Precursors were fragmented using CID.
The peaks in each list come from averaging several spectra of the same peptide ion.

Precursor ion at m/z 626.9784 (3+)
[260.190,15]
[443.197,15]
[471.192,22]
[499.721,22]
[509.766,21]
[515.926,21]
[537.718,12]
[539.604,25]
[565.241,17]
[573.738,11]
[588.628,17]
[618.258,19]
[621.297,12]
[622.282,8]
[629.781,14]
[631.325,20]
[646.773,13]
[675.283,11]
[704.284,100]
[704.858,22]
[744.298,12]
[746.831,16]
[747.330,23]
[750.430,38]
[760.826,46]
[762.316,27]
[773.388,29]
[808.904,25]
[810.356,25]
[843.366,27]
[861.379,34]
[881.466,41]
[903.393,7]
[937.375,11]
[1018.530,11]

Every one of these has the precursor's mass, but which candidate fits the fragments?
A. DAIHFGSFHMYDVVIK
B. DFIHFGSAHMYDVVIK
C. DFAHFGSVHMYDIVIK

Chosen: C (DFAHFGSVHMYDIVIK). b and y ions that find a matching peak: 3 for A, 4 for B and 20 for C.

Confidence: very high, 99%
Fragment ions: 260.190: y(2) | 443.197: a(4) | 471.192: b(4) | 499.721: b(9)^2 | 509.766: y(8)^2 | 515.926: y(13)^3 | 539.604: y(14)^3 | 565.241: b(10)^2 | 588.628: y(15)^3 | 618.258: b(5) | 621.297: p-NH3^3 | 631.325: y(11)^2 | 646.773: b(11)^2 | 675.283: b(6) | 704.284: b(12)^2 | 704.858: y(12)^2 | 744.298: b(7)-H2O | 750.430: y(6) | 760.826: b(13)^2 | 762.316: b(7) | 773.388: y(13)^2 | 808.904: y(14)^2 | 810.356: b(14)^2 | 843.366: b(8)-H2O | 861.379: b(8) | 881.466: y(7) | 1018.530: y(8)